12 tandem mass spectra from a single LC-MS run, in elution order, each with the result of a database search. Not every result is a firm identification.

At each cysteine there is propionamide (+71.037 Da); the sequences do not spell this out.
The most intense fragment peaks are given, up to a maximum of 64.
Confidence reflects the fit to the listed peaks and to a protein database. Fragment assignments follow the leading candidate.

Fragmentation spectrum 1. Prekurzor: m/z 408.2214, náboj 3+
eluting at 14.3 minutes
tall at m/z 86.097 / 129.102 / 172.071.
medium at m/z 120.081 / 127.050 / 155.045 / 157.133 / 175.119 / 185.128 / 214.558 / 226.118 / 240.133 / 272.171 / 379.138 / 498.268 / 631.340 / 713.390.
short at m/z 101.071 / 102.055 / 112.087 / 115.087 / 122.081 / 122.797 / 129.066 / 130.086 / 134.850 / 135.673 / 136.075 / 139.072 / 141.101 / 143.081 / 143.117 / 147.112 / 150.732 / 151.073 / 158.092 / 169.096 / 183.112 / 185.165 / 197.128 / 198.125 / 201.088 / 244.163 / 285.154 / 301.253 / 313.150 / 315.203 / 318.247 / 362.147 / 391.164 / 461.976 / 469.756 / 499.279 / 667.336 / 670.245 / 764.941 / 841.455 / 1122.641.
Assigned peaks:
  175.12 y1 +R
  272.17 y2 +P
  498.27 y4 +PE
  713.39 y6 +SK
  841.46 y7 +Q
  469.76 y8²⁺ +P
  172.07 b2 +GN
  285.15 b3 +L
  158.09 y1-NH3
  155.05 b2-NH3
  313.15 int. PQS
  667.34 int. PQSKPE
  86.10 imm L/I
  101.07 imm Q
  102.06 imm E
  112.09 imm R-NH3
Possible peptides:
- GNLPQSKPEPR: 0.90
Modified residues: none
Calculated monoisotopic mass: 1221.6466 Da
Precursor error: -3.4 ppm

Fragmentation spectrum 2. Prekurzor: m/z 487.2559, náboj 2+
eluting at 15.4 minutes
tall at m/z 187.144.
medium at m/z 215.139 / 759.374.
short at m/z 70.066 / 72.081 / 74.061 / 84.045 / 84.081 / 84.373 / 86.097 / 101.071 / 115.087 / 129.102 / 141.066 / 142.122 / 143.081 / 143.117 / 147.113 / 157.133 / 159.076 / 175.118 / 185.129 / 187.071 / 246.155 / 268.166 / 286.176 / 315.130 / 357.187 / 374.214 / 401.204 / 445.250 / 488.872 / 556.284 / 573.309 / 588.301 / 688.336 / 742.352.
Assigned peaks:
  175.12 y1 +R
  246.16 y2 +A
  374.21 y3 +Q
  445.25 y4 +A
  573.31 y5 +Q
  688.34 y6 +D
  759.37 y7 +A
  215.14 b2 +TL
  286.18 b3 +A
  401.20 b4 +D
  357.19 y3-NH3
  556.28 y5-NH3
  742.35 y7-NH3
  268.17 b3-H2O
  74.06 a1
  187.14 a2
  157.13 int. LA-CO
  159.08 int. AD-CO
  185.13 int. LA
  187.07 int. AD
  315.13 int. ADQ
  84.05 imm Q-NH3
  86.10 imm L/I
  101.07 imm Q
Possible peptides:
- TLADQAQAR: 0.98
Modified residues: none
Calculated monoisotopic mass: 972.4989 Da
Precursor error: -1.7 ppm

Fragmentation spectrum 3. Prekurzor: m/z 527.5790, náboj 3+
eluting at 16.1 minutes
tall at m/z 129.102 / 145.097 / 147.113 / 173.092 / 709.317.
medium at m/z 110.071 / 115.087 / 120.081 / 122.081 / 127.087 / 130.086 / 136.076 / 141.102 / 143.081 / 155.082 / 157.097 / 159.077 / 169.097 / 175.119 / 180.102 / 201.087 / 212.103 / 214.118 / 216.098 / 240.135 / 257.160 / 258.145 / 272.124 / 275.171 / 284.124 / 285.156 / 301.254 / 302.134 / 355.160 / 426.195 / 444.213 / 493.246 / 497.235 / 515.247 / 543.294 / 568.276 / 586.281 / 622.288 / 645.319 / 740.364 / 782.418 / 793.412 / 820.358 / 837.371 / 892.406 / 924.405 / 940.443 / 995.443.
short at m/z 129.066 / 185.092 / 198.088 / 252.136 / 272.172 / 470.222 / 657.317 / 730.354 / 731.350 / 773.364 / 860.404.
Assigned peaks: no assignments
Possible peptides: no confident match

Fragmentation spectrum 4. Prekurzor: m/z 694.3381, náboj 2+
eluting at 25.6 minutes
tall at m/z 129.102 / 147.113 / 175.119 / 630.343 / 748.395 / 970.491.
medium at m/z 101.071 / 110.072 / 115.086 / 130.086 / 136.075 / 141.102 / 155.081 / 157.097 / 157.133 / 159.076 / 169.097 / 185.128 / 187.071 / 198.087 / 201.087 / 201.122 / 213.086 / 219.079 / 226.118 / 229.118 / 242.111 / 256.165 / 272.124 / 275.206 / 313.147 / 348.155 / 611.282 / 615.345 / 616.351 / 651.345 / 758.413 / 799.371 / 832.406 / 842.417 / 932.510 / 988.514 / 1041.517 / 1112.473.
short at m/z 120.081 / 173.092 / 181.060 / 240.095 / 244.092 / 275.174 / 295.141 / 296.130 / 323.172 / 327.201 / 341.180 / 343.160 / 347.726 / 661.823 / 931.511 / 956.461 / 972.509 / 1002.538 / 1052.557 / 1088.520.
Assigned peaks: no assignments
Possible peptides: unknown

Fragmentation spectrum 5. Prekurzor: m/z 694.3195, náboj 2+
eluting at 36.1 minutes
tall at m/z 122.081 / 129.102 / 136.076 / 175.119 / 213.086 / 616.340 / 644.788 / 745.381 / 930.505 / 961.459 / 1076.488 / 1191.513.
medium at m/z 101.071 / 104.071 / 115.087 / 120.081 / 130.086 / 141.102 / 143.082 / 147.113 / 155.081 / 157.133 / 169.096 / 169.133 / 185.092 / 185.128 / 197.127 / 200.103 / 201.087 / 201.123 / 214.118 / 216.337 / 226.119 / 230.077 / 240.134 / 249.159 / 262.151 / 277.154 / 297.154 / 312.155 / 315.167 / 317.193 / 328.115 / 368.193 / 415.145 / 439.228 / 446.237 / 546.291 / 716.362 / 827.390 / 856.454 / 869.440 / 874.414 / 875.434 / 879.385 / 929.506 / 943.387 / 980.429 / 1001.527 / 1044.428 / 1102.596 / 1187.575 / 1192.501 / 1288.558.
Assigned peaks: no assignments
Possible peptides: unassigned

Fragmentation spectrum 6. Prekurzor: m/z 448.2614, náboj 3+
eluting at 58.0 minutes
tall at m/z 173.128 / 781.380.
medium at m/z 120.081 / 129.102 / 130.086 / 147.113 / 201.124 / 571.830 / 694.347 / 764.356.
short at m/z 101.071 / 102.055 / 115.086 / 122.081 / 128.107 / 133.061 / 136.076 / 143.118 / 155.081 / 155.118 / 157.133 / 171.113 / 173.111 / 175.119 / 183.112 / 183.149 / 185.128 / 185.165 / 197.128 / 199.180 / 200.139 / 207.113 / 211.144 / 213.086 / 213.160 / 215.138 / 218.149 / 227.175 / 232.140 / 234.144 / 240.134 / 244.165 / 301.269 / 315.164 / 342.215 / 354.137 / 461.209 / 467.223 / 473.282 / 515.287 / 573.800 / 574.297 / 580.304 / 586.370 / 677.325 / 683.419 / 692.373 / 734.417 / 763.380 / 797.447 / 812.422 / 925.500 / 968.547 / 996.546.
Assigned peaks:
  147.11 y1 +K
  218.15 y2 +A
  515.29 y9²⁺
  571.83 y10²⁺ +L
  201.12 b2 +SI
  129.10 y1-H2O
  130.09 y1-NH3
  200.14 y2-H2O
  183.11 b2-H2O
  173.13 a2
  101.07 imm Q
  102.06 imm E
Possible peptides:
- SILLDRELGQAK: 0.85
- none of these: 0.15
Modified residues: none
Calculated monoisotopic mass: 1341.7616 Da
Precursor error: +0.6 ppm

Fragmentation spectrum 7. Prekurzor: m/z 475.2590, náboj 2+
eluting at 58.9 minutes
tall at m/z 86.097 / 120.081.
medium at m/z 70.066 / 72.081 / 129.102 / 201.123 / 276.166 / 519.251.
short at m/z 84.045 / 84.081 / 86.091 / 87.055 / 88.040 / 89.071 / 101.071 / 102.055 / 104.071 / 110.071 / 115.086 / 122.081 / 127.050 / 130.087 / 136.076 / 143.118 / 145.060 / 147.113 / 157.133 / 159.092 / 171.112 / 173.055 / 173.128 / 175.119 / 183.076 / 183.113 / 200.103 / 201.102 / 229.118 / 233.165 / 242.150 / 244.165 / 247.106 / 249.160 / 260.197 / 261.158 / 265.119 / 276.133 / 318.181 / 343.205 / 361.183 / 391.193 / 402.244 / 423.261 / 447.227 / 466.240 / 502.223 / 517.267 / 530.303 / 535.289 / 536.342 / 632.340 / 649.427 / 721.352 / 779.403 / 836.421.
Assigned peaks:
  175.12 y1 +R
  519.25 y4 +DTQ
  632.34 y5 +L
  779.40 y6 +F
  836.42 y7 +G
  171.11 b2 +IG
  318.18 b3 +F
  502.22 y4-NH3
  143.12 a2
  201.12 int. LD-CO
  229.12 int. LD
  233.17 int. FL-CO
  261.16 int. FL
  84.05 imm Q-NH3
  86.10 imm L/I
  88.04 imm D
  101.07 imm Q
  120.08 imm F
Possible peptides:
- IGFLDTQR: 0.75
- none of these: 0.25

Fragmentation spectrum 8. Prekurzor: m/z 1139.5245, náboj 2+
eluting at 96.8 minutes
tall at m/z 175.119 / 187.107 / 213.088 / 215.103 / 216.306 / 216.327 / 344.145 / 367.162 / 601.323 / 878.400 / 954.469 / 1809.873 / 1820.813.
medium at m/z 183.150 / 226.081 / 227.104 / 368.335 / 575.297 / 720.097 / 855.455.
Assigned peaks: no assignments
Possible peptides: not identified

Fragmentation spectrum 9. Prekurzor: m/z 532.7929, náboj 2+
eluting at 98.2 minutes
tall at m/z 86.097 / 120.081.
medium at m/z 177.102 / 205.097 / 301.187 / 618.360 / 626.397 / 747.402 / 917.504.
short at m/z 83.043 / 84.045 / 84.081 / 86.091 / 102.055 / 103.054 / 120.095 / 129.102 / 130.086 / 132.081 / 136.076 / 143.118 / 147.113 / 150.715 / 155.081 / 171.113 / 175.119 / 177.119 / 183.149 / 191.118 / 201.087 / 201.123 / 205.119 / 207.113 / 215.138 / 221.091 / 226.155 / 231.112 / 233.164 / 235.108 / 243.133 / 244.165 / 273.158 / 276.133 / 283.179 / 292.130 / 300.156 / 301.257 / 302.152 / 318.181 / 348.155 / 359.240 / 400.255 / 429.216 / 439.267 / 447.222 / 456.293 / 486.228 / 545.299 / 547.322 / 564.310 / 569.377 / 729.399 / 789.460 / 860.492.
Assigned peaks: no assignments
Possible peptides: unidentified

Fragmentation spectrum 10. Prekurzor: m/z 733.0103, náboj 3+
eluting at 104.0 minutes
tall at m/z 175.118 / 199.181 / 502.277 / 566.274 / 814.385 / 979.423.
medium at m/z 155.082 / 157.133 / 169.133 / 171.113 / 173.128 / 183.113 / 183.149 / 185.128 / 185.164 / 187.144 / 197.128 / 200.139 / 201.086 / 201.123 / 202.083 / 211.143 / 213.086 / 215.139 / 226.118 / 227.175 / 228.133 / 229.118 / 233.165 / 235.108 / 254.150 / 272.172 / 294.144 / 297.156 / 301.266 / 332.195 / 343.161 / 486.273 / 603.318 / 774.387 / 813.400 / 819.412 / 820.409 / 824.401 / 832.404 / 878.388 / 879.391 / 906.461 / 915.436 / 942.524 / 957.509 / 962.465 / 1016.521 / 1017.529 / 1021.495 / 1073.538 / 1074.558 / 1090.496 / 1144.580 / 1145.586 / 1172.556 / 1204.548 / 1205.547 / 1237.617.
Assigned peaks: no assignments
Possible peptides: none found

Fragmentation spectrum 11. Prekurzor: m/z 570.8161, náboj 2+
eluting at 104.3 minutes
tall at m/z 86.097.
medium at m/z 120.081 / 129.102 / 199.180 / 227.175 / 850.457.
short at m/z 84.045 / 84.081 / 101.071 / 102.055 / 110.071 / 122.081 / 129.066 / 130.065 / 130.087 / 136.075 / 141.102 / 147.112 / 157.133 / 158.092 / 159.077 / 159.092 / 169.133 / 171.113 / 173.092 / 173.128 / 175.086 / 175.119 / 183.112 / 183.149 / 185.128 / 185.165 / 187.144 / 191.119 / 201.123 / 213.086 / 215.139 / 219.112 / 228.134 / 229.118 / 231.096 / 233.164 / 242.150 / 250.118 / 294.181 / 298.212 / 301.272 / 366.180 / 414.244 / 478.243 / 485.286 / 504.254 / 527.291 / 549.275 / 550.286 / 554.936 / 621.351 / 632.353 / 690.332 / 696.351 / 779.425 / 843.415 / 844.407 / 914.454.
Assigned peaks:
  175.12 y1 +R
  478.24 y4 +GVM[Oxidation]
  549.28 y5 +A
  696.35 y6 +F
  843.42 y7 +F
  914.45 y8 +A
  227.18 b2 +LI
  298.21 b3 +A
  158.09 y1-NH3
  414.24 y4-CH4SO
  485.29 y5-CH4SO
  632.35 y6-CH4SO
  850.46 y8-CH4SO
  199.18 a2
  101.07 int. AG-CO
  129.07 int. AG
  157.13 int. IA-CO
  185.13 int. IA
  191.12 int. AF-CO
  219.11 int. AF
  228.13 int. AGV
  366.18 int. AFF
  86.10 imm L/I
  120.08 imm F
Possible peptides:
- LIAFFAGVM[Oxidation]R: 0.85
- none of these: 0.15
Modified residues: oxidation on M9
Calculated monoisotopic mass: 1139.6161 Da
Precursor error: +1.3 ppm

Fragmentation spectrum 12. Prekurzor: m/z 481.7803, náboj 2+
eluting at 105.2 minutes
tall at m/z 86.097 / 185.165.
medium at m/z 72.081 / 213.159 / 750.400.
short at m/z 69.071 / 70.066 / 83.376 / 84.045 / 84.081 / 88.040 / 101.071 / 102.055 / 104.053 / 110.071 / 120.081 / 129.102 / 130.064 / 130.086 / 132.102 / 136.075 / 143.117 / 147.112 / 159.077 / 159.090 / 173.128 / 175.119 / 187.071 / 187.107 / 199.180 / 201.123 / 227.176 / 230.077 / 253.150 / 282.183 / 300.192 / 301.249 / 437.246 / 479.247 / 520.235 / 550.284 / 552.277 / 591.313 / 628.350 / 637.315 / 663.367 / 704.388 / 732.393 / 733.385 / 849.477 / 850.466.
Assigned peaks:
  175.12 y1 +R
  663.37 y5
  750.40 y6 +S
  849.48 y7 +V
  213.16 b2 +LV
  300.19 b3 +S
  437.25 b4 +H
  732.39 y6-H2O
  733.39 y6-NH3
  282.18 b3-H2O
  185.17 a2
  187.11 int. VS
  72.08 imm V
  86.10 imm L/I
  110.07 imm H
Possible peptides:
- LVSHLHTR: 0.55
- none of these: 0.45

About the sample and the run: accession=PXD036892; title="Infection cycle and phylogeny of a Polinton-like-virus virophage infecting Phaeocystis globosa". Recorded for this sample: method: Q Exactive HF. Digestion was done with trypsin. Peptides were fragmented with HCD.